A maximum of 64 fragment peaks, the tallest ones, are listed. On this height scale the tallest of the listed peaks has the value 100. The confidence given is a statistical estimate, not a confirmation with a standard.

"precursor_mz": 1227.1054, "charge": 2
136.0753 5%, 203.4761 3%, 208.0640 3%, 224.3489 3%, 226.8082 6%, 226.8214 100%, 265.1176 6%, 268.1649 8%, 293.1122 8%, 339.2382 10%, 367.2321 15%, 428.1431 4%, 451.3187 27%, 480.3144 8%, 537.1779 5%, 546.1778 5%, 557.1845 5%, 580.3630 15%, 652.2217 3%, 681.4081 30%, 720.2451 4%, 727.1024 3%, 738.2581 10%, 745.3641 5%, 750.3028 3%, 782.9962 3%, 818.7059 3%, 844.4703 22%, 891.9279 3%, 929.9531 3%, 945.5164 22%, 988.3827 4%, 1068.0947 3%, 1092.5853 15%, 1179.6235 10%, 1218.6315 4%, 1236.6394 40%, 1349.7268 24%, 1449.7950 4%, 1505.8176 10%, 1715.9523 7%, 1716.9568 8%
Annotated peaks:
* 451.3187 = y1 +K[TMTpro]
* 580.3630 = y2 +E
* 681.4081 = y3 +T
* 844.4703 = y4 +Y
* 945.5164 = y5 +T
* 1092.5853 = y6 +F
* 1179.6235 = y7 +S
* 1236.6394 = y8 +G
* 1349.7268 = y9 +I
* 1505.8176 = y11 +GV
* 1715.9523 = y13 +PL
* 293.1122 = b2 +YE
* 537.1779 = b4 +ED
* 738.2581 = b6 +NS
* 1218.6315 = y8-H2O
* 720.2451 = b6-H2O
* 988.3827 = b9-NH3
* 265.1176 = a2
* 268.1649 = int(PLG)
* 367.2321 = int(PLGV)
* 480.3144 = int(PLGVI)
* 136.0753 = immonium Y
* 1716.9568 = y13 M+1
Putative peptide: YEEDNSPLGVIGSFTYTEK[TMTpro]
Reliability: 99%
Modified residues: a TMTpro tag on K19
Elemental formula: C104[13C]7H166N22[15N]2O38
Monoisotopic mass: 2452.1970 Da
Precursor error: -0.3 ppm
Matched intensity: 64%

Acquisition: Protein cleavage by trypsin. The instrument was Orbitrap Fusion Lumos.